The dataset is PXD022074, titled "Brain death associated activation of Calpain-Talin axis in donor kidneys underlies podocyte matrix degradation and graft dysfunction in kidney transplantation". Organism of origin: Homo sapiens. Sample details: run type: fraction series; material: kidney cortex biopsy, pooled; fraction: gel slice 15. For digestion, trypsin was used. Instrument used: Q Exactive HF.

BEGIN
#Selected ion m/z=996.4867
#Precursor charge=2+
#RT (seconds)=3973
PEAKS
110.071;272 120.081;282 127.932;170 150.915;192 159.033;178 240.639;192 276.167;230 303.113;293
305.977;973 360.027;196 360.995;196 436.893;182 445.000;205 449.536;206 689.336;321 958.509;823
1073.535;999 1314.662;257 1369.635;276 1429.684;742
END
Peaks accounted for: imm(H) (110.07) | imm(F) (120.08) | y(2) (276.17) | b(3) (303.11) | y(5) (689.34) | y(8) (958.51) | y(9) (1073.54) | y(11) (1314.66)
Best candidate: MNGFIDQIDGIVHFETR [probable, 90%]
Chemical formula: C88H134N24O27S | Theoretical neutral mass: 1990.9571 Da | Intensity explained: 48% | Observed mass: 1990.959 Da | Stretches of unproven order: M1-G3, F4-D6, Q7-I8, G10-V12, H13-E15, T16-R17